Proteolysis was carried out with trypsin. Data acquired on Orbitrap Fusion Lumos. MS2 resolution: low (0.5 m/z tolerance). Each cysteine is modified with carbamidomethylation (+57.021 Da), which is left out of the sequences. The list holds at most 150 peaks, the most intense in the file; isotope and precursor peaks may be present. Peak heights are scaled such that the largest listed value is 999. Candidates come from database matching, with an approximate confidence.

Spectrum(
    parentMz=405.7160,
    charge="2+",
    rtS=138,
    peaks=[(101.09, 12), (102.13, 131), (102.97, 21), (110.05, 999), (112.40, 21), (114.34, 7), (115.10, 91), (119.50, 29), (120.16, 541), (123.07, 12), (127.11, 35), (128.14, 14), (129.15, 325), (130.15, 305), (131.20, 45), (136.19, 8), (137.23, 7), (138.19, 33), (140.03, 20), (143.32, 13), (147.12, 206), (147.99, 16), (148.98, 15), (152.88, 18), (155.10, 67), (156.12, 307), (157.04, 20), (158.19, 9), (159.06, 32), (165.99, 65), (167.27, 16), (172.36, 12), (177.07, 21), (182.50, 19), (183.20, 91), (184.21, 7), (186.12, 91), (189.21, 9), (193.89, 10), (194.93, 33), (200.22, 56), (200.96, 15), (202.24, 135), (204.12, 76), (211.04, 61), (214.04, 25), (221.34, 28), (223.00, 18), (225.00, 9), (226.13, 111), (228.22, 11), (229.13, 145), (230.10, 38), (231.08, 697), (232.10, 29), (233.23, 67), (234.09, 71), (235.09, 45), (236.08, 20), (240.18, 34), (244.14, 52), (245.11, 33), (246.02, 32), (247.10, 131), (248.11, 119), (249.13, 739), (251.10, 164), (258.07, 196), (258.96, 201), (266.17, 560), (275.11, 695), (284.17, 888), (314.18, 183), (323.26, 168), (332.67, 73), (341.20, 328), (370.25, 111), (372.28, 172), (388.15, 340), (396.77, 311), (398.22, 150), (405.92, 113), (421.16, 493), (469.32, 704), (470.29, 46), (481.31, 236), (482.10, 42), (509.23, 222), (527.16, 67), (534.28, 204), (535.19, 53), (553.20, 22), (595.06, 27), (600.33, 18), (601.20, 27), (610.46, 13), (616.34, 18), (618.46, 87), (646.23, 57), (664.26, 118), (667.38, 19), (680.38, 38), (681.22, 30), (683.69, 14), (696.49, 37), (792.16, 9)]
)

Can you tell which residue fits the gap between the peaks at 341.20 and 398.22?
The gap amounts to 57.02; the matching residue is glycine (G) at residue mass 57.02.

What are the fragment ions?
- 110.05: H immonium
- 129.15: y(1)-H2O
- 147.12: y(1)
- 200.22: a(2)
- 211.04: b(2)-NH3
- 266.17: y(2)-H2O
- 284.17: y(2)
- 314.18: a(3)
- 323.26: y(3)-H2O
- 341.20: y(3)
- 396.77: parent-H2O^2
- 398.22: y(4)
- 469.32: y(5)
- 509.23: b(6)-H2O
- 527.16: b(6)
- 646.23: b(7)-H2O
- 664.26: b(7)
- 696.49: y(7)

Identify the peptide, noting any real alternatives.
1. NINAGGHK - almost certain

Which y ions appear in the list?
y1, y2, y3, y4, y5 and y7.